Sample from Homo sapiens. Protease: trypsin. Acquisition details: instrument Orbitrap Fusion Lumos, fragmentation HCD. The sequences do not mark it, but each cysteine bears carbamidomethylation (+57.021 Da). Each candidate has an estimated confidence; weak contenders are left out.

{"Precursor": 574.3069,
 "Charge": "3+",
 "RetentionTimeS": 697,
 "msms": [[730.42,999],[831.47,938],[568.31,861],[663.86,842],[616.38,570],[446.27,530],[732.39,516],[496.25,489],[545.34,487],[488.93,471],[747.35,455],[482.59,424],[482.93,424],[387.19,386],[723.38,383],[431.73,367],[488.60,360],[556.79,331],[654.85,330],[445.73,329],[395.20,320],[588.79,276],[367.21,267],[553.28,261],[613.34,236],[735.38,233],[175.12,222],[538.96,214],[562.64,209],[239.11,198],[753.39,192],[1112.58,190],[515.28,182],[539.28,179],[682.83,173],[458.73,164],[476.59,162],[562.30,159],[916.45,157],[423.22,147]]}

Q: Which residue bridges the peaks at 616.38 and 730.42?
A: The gap amounts to 114.04; the matching residue is asparagine (N) at residue mass 114.04.

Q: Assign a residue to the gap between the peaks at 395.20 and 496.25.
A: The gap amounts to 101.05; the matching residue is threonine (T) at residue mass 101.05.

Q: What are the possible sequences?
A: ASVHTLSGHTNAVATVR
Confidence in the match: 99%
Runners-up: none in contention

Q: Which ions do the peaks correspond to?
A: 175.12 y1; 446.27 y4; 545.34 y5; 616.38 y6; 730.42 y7; 831.47 y8; 1112.58 y11; 556.79 y11^2+; 613.34 y12^2+; 663.86 y13^2+; 732.39 y14^2+; 488.60 y14^3+; 395.20 b4; 496.25 b5; 753.39 b8; 445.73 b9^2+; 553.28 b11^2+; 588.79 b12^2+; 654.85 y13-H2O^2+; 723.38 y14-H2O^2+; 735.38 b8-H2O; 367.21 a4; 568.31 precursor-H2O^3+; 239.11 int(HT); 488.93 y14^3+ M+1